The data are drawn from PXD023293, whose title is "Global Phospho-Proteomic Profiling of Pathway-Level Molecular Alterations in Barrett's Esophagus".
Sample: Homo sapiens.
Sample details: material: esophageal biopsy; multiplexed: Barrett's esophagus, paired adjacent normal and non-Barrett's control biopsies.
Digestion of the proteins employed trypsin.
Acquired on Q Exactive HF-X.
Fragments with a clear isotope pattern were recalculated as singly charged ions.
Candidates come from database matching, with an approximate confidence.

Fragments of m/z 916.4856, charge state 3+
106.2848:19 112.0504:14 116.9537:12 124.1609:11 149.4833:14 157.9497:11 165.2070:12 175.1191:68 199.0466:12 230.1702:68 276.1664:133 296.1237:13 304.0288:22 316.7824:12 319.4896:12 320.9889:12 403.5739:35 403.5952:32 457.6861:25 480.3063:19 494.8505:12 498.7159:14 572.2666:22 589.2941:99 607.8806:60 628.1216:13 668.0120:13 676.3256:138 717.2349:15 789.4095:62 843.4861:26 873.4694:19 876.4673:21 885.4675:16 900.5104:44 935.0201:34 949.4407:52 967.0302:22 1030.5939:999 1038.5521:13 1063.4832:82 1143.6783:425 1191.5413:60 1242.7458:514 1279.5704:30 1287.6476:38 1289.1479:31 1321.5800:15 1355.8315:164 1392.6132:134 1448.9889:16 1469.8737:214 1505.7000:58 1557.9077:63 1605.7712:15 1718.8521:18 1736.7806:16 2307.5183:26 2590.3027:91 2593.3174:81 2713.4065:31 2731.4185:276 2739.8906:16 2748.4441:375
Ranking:
1. [+229.1629]-AQK[+229.1629]EDIVLNSQNC[+57.0215]ISPSETR (confidence 99%)
Chemical formula: C109[13C]8H197N31[15N]2O40S
Cleavages seen: 13 of 19
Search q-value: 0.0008
Protein match: Uridylate-specific endoribonuclease (ENDOU, P21128)
Taxon: Homo sapiens
Neutral mass: 2746.435 Da
Residues whose order the peaks leave open: A1-D5, P16-E18
Peak annotations: 175.1191 -> y_1+; 230.1702 -> whole tag; 276.1664 -> y_2+; 572.2666 -> y_5-NH3+; 589.2941 -> y_5+; 676.3256 -> y_6+; 789.4095 -> y_7+; 949.4407 -> y_8+; 1030.5939 -> b_5+; 1063.4832 -> y_9+; 1143.6783 -> b_6+; 1191.5413 -> y_10+; 1242.7458 -> b_7+; 1355.8315 -> b_8+; 1392.6132 -> y_12+; 1469.8737 -> b_9+; 1505.7000 -> y_13+